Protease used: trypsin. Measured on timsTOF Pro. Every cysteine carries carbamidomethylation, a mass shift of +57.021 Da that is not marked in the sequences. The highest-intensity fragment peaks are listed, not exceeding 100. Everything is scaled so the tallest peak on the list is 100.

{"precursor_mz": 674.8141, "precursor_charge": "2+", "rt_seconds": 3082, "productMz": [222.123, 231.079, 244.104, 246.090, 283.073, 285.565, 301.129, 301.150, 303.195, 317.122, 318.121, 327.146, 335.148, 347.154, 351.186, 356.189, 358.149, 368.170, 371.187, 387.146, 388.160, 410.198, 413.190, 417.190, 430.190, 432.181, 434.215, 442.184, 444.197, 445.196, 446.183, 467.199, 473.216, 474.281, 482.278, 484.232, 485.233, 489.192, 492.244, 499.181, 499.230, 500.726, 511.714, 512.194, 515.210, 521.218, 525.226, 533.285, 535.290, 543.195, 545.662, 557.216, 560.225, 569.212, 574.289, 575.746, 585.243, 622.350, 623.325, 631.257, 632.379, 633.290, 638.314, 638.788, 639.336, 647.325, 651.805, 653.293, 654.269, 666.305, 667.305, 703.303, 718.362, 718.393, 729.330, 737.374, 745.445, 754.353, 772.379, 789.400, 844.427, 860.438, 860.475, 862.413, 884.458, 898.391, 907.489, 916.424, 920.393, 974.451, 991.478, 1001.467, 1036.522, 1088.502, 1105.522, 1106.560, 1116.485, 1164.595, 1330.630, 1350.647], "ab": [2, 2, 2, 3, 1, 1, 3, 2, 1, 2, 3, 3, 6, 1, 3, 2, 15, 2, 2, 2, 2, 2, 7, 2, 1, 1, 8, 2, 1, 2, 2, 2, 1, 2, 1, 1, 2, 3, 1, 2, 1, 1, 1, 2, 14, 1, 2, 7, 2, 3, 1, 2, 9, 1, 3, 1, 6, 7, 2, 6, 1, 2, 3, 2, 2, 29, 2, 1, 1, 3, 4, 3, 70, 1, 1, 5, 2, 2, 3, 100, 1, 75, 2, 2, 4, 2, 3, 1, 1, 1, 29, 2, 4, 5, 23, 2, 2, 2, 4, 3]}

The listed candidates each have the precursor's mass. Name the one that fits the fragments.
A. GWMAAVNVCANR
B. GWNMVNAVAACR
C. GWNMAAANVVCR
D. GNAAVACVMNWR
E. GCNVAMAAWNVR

Select C (GWNMAAANVVCR).

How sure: firm, 99%
Marked peaks:
789.400: y7
860.438: y8
718.362: y6
991.478: y9
647.325: y5
1105.522: y10
358.149: b3
560.225: b5
434.215: y3
533.285: y4
631.257: b6
335.148: y2
1088.502: y10-NH3
543.195: b5-NH3
301.129: int WN
772.379: y7-NH3
318.121: y2-NH3
666.305: p-NH3++
489.192: b4
246.090: int NM
244.104: b2
417.190: y3-NH3
898.391: b9-NH3
356.189: int AANV
974.451: y9-NH3
473.216: int NVVC